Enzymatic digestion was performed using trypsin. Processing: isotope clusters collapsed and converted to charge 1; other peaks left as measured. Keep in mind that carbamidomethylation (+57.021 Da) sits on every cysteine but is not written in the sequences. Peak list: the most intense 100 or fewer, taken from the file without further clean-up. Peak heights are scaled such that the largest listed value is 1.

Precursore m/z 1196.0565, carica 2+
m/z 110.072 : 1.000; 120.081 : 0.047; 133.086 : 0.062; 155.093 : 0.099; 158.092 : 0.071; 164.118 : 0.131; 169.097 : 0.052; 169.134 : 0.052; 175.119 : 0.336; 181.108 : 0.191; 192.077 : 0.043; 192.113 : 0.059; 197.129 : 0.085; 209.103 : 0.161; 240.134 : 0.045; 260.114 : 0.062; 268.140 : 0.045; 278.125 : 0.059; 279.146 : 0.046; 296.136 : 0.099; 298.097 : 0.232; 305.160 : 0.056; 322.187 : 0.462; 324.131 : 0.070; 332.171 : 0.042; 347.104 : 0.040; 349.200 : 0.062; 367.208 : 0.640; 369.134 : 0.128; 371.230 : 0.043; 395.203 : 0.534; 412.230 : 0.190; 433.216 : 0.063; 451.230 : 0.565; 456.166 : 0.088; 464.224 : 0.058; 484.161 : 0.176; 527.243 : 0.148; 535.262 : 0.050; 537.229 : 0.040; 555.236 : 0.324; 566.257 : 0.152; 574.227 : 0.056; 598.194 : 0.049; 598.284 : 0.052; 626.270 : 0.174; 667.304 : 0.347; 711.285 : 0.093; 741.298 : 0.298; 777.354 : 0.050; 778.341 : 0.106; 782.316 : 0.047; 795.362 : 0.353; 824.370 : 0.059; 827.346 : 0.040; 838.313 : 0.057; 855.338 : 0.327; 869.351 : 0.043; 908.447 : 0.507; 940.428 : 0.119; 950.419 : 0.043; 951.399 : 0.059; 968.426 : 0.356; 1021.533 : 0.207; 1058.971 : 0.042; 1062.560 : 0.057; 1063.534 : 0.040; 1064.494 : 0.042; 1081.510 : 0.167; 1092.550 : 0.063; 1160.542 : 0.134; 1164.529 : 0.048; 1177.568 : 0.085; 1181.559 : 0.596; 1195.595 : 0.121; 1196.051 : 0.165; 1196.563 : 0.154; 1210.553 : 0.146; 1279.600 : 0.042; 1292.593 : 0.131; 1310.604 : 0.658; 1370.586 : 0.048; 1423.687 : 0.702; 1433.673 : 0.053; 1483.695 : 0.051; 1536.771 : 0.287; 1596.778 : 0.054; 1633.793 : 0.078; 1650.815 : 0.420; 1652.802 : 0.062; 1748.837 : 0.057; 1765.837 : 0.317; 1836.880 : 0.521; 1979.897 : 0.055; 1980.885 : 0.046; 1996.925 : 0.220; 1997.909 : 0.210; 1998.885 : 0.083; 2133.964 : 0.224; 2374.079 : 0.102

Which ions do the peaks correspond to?
175.119 y1, 322.187 y2, 451.230 y3, 566.257 y4, 667.304 y5, 795.362 y6, 908.447 y7, 1021.533 y8, 1181.559 y9, 1310.604 y10, 1423.687 y11, 1536.771 y12, 1650.815 y13, 1765.837 y14, 1836.880 y15, 1996.925 y16, 2133.964 y17, 395.203 b4, 555.236 b5, 626.270 b6, 741.298 b7, 855.338 b8, 968.426 b9, 1081.510 b10, 1210.553 b11, 1370.586 b12, 158.092 y1-NH3, 305.160 y2-NH3, 433.216 y3-H2O, 777.354 y6-H2O, 778.341 y6-NH3, 1164.529 y9-NH3, 1292.593 y10-H2O, 1633.793 y13-NH3, 1979.897 y16-NH3, 1058.971 y17-NH3++, 169.097 b2-H2O, 240.134 b3-H2O, 537.229 b5-H2O, 838.313 b8-NH3, 950.419 b9-H2O, 951.399 b9-NH3, 367.208 a4, 527.243 a5, 827.346 a8, 940.428 a9, 1196.051 precursor++, 181.108 AH-CO internal, 209.103 AH internal, 278.125 SAH-H2O internal, 296.136 SAH internal, 298.097 HC internal, 347.104 CAD internal, 369.134 AHC internal, 456.166 SAHC internal, 484.161 HCAD internal, 110.072 immonium H, 120.081 immonium F, 1196.563 precursor++ isotope, 1980.885 y16-NH3 isotope

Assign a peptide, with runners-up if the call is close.
VSAHCADNLLECILQTDEFR (confident)

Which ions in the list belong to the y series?
y1, y2, y3, y4, y5, y6, y7, y8, y9, y10, y11, y12, y13, y14, y15, y16 and y17.

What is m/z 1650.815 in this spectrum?
Ion y13 is the peak at m/z 1650.815: the last 13 residues (NLLECILQTDEFR), charge 1+.

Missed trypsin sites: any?
None were missed.

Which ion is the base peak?
The ion immonium H accounts for m/z 110.072: the immonium ion of histidine.